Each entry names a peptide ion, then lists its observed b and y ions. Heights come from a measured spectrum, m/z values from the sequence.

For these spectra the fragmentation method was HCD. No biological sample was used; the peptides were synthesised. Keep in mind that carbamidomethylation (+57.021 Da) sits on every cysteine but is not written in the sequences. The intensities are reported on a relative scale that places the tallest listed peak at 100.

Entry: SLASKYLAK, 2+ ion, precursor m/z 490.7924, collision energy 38
201.123/100 [b2] 780.461/93 [y7] 494.297/57 [y4] 709.424/51 [y6] 147.113/45 [y1]
218.150/42 [y2] 331.234/40 [y3] 622.392/21 [y5] 390.734/18 [y7²⁺] 272.160/14 [b3]
650.351/11 [b6] 355.216/11 [y6²⁺] 763.435/8 [b7] 447.276/7 [y8²⁺] 359.193/4 [b4]
487.287/3 [b5] 311.700/3 [y5²⁺] 893.545/2 [y8]

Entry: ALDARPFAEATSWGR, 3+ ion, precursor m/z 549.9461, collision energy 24
732.355/100 [y13²⁺] 606.299/17 [y5] 505.252/15 [y4] 185.128/14 [b2] 674.841/13 [y12²⁺]
677.337/10 [y6] 486.251/10 [b9²⁺] 418.220/9 [y3] 521.769/8 [b10²⁺] 971.495/6 [b9]
421.730/5 [b8²⁺] 1042.532/4 [b10] 788.897/4 [y14²⁺] 842.452/4 [b8] 303.653/4 [y5²⁺]
572.293/3 [b11²⁺] 806.379/3 [y7] 175.119/3 [y1] 232.140/3 [y2] 300.155/3 [b3]
527.294/2 [b5] 639.323/2 [y11²⁺] 771.415/2 [b7] 615.809/1 [b12²⁺] 253.130/1 [y4²⁺]

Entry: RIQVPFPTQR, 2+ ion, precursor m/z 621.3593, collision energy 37
741.441/100 [b6] 745.399/100 [y6] 175.119/69 [y1] 1085.610/45 [y9] 497.319/40 [b4]
972.526/33 [y8] 501.278/23 [y4] 844.468/21 [y7] 939.541/19 [b8] 1067.600/17 [b9]
398.251/17 [b3] 297.690/10 [b5²⁺] 303.178/8 [y2] 648.346/6 [y5] 270.192/6 [b2]
594.372/4 [b5] 404.225/2 [y3] 373.203/2 [y6²⁺]

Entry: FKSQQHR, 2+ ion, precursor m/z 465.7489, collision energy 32
655.327/100 [y5] 175.119/25 [y1] 392.215/19 [y6²⁺] 276.171/18 [b2] 568.295/15 [y4]
440.236/10 [y3] 328.167/8 [y5²⁺] 312.178/7 [y2]

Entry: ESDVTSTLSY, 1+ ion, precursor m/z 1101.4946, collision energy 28
532.225/100 [b5] 431.177/71 [b4] 332.109/58 [b3] 720.305/42 [b7] 833.389/39 [b8]
269.113/31 [y2] 619.257/28 [b6] 920.421/18 [b9] 671.325/18 [y6] 570.277/15 [y5]
382.197/14 [y3] 483.245/10 [y4] 217.082/6 [b2] 182.081/3 [y1]

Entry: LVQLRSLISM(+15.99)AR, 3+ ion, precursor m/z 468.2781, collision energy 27
595.837/100 [y10²⁺] 645.372/27 [y11²⁺] 531.808/12 [y9²⁺] 213.160/8 [b2] 480.223/8 [y4]
593.308/5 [y5] 810.520/3 [b7] 475.266/2 [y8²⁺] 697.436/2 [b6] 341.218/1 [b3]
240.615/1 [y4²⁺] 793.424/1 [y7] 349.221/1 [b6²⁺] 393.191/1 [y3] 175.119/1 [y1]
405.763/1 [b7²⁺] 246.156/1 [y2] 297.157/1 [y5²⁺] 305.705/1 [b5²⁺] 610.404/1 [b5]
923.604/1 [b8] 706.392/1 [y6]